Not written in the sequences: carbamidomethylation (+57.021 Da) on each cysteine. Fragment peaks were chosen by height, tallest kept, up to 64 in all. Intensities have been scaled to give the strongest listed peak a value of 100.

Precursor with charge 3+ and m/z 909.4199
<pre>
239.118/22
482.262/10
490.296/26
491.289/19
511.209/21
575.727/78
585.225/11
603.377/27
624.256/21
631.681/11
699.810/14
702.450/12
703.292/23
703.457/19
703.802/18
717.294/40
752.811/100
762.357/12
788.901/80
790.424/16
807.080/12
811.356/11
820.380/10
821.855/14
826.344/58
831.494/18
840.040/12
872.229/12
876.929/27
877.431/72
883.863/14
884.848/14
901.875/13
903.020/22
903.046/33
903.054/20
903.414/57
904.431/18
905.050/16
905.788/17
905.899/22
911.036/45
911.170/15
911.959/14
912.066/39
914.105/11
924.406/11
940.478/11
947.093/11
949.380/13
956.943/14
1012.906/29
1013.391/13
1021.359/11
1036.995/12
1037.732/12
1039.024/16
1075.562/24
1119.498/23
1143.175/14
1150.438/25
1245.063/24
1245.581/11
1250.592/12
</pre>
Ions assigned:
b2 239.118
y4 490.296
b10++ 511.209
b11++ 575.727
b6 585.225
y5 603.377
b12++ 624.256
y6 702.450
b13++ 717.294
b14++ 752.811
y13++ 788.901
b15++ 826.344
y7 831.494
b16++ 883.863
precursor-H2O+++ 903.414
b18++ 1012.906
y9 1075.562
b11 1150.438
Candidate: THSSGDHGNQEPWAFDEEVITITR 0.99
Calculated mass: 2725.2368 Da | Matched intensity: 45% | Cleavages seen: 13 of 23 | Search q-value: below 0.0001 | Neutral mass: 2725.238 Da | Order not fixed by the main ion series: T1-H2, S3-D6, H7-Q10, T21-R24

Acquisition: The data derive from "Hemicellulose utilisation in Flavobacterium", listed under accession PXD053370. Derived from Flavobacterium sp. F52. The sample: strain: DSM2064 (UW101); material: whole cells; medium: minimal A medium with xyloglucan. Proteins were cut into peptides with trypsin. Measured on Orbitrap Fusion.